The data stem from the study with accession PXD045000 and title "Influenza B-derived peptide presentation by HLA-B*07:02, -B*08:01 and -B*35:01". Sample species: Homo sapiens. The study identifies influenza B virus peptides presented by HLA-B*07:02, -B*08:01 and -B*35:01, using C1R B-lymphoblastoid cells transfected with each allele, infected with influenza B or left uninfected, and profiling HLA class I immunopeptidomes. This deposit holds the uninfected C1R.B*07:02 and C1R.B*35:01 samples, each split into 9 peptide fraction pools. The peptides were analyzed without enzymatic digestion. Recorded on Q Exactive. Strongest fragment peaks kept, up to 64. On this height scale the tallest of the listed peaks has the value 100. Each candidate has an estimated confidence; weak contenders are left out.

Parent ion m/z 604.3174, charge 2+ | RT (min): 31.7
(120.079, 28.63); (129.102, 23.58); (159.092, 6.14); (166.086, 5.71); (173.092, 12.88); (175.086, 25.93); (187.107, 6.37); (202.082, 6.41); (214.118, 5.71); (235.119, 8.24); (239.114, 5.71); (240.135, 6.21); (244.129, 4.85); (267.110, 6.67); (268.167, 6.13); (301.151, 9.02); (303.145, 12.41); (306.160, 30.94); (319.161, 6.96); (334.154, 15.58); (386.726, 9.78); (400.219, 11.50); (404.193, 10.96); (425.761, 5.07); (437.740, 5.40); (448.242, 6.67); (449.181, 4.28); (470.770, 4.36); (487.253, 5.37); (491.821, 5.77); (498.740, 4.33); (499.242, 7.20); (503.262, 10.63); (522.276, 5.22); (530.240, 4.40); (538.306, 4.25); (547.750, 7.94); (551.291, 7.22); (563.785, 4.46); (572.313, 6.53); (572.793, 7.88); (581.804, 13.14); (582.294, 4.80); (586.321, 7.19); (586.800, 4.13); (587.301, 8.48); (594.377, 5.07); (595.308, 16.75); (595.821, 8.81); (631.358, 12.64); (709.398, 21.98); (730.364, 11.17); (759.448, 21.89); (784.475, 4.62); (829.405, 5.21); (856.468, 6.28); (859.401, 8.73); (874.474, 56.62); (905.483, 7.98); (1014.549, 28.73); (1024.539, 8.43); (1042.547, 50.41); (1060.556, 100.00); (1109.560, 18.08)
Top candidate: FWDKKVTHF - 99%
Modified residues: none
Elemental formula: C60H82N14O13
Theoretical neutral mass: 1206.6186 Da
Matched intensity: 57%
Bond coverage: 8 of 8
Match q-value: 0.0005
Taxon: Homo sapiens
Measured neutral mass: 1206.620 Da
Annotated peaks:
1060.56 → y8
874.47 → y7
1042.55 → b8
306.16 → a2
1014.55 → a8
120.08 → imm(F)
759.45 → y6
595.31 → prec-H2O++
334.15 → b2
631.36 → y5
303.15 → y2
404.19 → y3
503.26 → y4
1024.54 → b8-H2O
905.48 → b7
856.47 → y7-H2O
159.09 → imm(W)
239.11 → internal TH
166.09 → y1
437.74 → y7++
522.28 → y8-NH3++
244.13 → internal DK
449.18 → b3